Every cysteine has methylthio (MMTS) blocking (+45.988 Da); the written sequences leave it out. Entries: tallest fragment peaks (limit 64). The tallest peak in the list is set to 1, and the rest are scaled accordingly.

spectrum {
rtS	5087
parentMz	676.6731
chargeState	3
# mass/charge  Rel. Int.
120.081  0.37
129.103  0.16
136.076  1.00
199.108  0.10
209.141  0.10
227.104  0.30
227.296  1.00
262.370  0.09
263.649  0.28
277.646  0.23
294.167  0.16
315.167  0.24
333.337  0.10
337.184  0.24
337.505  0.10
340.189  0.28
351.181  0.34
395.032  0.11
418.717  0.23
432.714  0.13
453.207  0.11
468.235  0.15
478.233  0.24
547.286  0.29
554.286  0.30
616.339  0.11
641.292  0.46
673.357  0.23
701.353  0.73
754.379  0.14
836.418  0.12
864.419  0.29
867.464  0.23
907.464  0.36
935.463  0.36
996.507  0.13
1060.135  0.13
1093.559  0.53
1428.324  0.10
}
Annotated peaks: 315.167 = y3, 478.233 = y4, 641.292 = y5, 754.379 = y6, 867.464 = y7, 996.507 = y8, 1093.559 = y9, 547.286 = y9²⁺, 294.167 = b2, 554.286 = b4, 277.646 = b4²⁺, 701.353 = b5, 351.181 = b5²⁺, 864.419 = b6, 432.714 = b6²⁺, 935.463 = b7, 468.235 = b7²⁺, 129.103 = y1-H2O, 227.104 = y2-NH3, 673.357 = a5, 836.418 = a6, 907.464 = a7, 340.189 = int(PEL), 616.339 = int(PELLY), 120.081 = immonium F, 136.076 = immonium Y
Candidates: {"RHPYFYAPELLYYAN[-17.0265]K": 0.75, "another sequence or form": 0.25}
Precursor neutral mass: 2026.997 Da

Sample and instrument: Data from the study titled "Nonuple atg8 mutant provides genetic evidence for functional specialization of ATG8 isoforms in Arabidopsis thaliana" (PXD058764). Sample from Arabidopsis thaliana. Recorded for this sample: strain: Col-0; material: seedlings, 7-day-old; extract: streptavidin pull-down of biotinylated proteins, on-bead trypsin digest. Peptides were generated by digestion with trypsin. Instrument = Orbitrap Exploris 480; fragmentation = HCD.